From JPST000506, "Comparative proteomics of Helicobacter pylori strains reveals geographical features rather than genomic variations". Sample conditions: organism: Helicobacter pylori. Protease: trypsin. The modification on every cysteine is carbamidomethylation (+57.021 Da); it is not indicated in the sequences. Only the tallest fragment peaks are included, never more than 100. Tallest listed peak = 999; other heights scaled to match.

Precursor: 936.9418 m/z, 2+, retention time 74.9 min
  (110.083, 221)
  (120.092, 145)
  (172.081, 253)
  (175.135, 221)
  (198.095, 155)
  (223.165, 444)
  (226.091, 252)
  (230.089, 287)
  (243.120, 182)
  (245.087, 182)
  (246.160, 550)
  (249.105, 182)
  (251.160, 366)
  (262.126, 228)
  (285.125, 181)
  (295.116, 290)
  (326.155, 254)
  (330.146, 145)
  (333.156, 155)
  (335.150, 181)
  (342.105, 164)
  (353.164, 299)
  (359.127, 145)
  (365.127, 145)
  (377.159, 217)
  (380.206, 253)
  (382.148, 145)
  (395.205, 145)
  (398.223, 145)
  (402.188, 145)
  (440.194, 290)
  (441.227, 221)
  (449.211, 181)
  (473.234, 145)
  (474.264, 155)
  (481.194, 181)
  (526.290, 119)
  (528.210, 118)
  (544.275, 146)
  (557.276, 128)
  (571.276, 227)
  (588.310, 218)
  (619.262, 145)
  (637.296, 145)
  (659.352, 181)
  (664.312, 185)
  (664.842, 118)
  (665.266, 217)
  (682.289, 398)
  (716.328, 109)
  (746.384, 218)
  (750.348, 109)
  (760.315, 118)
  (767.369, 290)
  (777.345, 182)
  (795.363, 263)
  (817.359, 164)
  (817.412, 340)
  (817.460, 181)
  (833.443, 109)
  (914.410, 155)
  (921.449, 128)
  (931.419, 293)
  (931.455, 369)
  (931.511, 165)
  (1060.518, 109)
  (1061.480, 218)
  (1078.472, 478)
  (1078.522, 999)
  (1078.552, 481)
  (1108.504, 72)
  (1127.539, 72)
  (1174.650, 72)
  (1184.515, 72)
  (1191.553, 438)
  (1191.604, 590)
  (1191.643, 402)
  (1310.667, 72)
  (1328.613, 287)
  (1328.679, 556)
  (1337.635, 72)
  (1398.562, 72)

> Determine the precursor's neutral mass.
Neutral mass = 2 × (m/z − 1.00728) = 1871.869 Da.

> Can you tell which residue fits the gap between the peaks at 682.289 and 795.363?
Delta = 113.074; match: leucine or isoleucine (L/I) (residue mass 113.084).

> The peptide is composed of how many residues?
18 amino acid residues.

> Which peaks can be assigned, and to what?
1078.522 -> y10+, 1191.604 -> y11+, 1328.679 -> y12+, 246.160 -> y2+, 682.289 -> b7+, 931.455 -> y9+, 817.412 -> y8+, 795.363 -> b8+, 571.276 -> y5-NH3+, 588.310 -> y5+, 746.384 -> y7+, 665.266 -> b7-NH3+, 659.352 -> y6+, 333.156 -> FNA internal, 474.264 -> y4+, 330.146 -> b4+, 528.210 -> b6-NH3+, 664.842 -> y12++, 1060.518 -> y10-H2O+, 1127.539 -> b11+, 1310.667 -> y12-H2O+

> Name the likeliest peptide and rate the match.
NGASSQHLFNASANVEAR (99%)

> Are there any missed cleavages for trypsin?
The peptide contains none.